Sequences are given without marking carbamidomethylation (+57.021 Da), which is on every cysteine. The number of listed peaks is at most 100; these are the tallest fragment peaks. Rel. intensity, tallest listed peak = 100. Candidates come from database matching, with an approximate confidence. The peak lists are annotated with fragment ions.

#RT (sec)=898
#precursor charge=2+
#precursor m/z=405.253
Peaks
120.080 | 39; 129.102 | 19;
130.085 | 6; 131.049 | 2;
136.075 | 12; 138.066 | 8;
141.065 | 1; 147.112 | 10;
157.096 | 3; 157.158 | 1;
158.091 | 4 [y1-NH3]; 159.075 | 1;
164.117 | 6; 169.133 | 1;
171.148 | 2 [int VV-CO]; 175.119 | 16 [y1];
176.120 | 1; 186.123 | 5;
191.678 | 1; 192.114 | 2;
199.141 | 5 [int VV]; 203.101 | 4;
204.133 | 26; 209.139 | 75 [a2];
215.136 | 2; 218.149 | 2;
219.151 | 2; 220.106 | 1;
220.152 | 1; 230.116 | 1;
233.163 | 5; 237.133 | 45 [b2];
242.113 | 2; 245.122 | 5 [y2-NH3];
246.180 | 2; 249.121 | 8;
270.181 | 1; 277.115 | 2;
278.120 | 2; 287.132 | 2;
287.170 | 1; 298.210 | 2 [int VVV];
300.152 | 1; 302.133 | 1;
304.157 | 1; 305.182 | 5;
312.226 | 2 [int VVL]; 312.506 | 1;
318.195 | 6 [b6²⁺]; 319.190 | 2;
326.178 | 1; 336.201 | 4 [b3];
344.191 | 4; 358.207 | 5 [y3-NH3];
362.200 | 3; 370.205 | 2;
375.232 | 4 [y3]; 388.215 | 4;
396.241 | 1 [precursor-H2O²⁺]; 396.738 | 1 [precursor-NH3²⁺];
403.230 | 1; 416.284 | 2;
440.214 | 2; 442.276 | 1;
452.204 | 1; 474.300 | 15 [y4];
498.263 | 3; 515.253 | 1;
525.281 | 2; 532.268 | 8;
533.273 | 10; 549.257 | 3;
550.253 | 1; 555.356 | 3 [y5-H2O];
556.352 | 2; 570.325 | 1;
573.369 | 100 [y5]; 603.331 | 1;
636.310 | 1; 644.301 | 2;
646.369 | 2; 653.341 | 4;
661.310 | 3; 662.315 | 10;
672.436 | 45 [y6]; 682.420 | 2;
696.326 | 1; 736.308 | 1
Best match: HVVVLSR - secure
Modified residues: none
Theoretical neutral mass: 808.4919 Da
Matched intensity: 55%
Bonds covered: 5 of 6
Neutral mass: 808.491 Da
Order not fixed by the main ion series: L5-S6

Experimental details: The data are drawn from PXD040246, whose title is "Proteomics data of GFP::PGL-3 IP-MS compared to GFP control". In terms of species, the sample is from Caenorhabditis elegans. The sample: material: embryos; treatment: heat stress (26 °C); extract: GFP-Trap immunoprecipitation. Protein digestion was performed with trypsin. MS/MS on Orbitrap Exploris 480, fragmentation by HCD.